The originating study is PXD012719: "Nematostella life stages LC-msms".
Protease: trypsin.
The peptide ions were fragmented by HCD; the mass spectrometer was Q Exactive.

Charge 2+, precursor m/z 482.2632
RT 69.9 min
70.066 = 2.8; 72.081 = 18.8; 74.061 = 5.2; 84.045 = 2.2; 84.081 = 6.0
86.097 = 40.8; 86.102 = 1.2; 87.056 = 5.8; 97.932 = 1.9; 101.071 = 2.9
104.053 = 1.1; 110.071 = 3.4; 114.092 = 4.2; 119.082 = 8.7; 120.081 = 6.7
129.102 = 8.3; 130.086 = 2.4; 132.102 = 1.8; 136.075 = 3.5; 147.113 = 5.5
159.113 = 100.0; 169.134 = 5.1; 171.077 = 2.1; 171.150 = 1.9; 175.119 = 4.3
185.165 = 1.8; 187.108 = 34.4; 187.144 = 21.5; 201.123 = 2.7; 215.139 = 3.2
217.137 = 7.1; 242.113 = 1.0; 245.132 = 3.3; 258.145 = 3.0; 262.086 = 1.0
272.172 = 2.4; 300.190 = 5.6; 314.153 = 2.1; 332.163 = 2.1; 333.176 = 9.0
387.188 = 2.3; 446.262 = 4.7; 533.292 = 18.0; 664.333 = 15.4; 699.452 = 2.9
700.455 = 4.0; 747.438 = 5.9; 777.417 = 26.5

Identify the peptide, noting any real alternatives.
#1 SVLMSLGEK (high)

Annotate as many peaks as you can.
147.113 y1+ +K | 333.176 y3+ +GE | 446.262 y4+ +L | 533.292 y5+ +S | 664.333 y6+ +M | 777.417 y7+ +L | 187.108 b2+ +SV | 300.190 b3+ +L | 129.102 y1-H2O+ | 130.086 y1-NH3+ | 258.145 y2-H2O+ | 159.113 a2+ | 201.123 SL internal | 217.137 LM-CO internal | 245.132 LM internal | 314.153 LMS-H2O internal | 332.163 LMS internal | 387.188 SLGE internal | 72.081 imm(V) | 84.045 imm(E-H2O) | 84.081 imm(K-NH3) | 86.097 imm(L/I) | 104.053 imm(M)